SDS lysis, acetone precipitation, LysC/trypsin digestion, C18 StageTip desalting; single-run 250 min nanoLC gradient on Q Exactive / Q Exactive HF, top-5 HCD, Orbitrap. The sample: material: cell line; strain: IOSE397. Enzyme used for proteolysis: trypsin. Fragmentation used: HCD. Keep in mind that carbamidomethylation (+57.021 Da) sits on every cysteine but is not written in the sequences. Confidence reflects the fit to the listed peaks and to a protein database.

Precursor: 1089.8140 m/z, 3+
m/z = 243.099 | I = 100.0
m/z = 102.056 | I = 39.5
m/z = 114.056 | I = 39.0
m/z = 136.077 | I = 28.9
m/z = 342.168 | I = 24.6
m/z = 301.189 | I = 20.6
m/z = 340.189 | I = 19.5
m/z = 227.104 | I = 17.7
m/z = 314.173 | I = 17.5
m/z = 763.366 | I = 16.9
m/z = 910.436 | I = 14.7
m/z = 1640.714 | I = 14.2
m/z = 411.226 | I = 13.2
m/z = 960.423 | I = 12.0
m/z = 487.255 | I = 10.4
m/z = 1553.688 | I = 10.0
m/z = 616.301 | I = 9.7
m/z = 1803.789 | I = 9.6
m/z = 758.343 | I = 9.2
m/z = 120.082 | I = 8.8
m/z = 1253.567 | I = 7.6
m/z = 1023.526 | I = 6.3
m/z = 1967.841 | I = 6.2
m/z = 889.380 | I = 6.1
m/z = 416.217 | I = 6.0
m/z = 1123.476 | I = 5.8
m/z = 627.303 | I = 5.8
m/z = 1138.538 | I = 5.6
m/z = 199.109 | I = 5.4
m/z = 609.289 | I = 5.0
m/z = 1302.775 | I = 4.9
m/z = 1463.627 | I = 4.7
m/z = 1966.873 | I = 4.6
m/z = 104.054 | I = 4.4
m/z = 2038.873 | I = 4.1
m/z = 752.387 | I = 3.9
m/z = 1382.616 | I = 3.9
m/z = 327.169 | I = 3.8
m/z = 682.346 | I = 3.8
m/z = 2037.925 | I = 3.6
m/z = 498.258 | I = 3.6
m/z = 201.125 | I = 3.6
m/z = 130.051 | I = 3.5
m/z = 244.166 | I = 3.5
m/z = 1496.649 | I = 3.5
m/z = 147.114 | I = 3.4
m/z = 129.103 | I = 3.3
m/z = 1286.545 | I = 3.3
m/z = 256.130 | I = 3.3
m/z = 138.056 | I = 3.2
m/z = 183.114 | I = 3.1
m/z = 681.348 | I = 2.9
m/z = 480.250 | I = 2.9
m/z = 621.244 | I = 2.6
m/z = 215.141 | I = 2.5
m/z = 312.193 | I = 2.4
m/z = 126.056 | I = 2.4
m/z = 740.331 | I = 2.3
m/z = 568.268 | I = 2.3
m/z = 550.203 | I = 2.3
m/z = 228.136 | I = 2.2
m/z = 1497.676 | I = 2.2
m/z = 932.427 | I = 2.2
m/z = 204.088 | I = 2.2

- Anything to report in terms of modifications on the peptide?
  Yes (acetylation on the N-terminus).

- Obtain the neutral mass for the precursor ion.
  3266.420 Da, where the mass equals 3 times (m/z − 1.00728).

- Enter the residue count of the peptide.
  Its length is 29 residues.

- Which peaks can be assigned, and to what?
  147.11 [y1 +K], 244.17 [y2 +P], 301.19 [y3 +G], 416.22 [y4 +D], 487.26 [y5 +A], 616.30 [y6 +E], 763.37 [y7 +F], 910.44 [y8 +F], 1023.53 [y9 +L], 1138.54 [y10 +D], 1253.57 [y11 +D], 627.30 [y11(2+)], 1382.62 [y12 +E], 1496.65 [y13 +N], 1553.69 [y14 +G], 1640.71 [y15 +S], 1803.79 [y16 +Y], 1966.87 [y17 +Y], 1463.63 [y26(2+)], 114.06 [b1 +[Acetyl]-A], 243.10 [b2 +E], 342.17 [b3 +V], 568.27 [b5 +PE], 681.35 [b6 +L], 752.39 [b7 +A], 129.10 [y1-H2O], 740.33 [y13-NH3(2+)], 314.17 [a3], 199.11 [internal-PE-CO], 227.10 [internal-PE], 340.19 [internal-PEL], 411.23 [internal-PELA], 498.26 [internal-PELAS], 102.06 [imm(E)], 104.05 [imm(M)], 120.08 [imm(F)], 136.08 [imm(Y)]

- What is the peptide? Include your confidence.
  [Acetyl]-AEVPELASEMMAYYSGNEDDLFFEADGPK (near certain)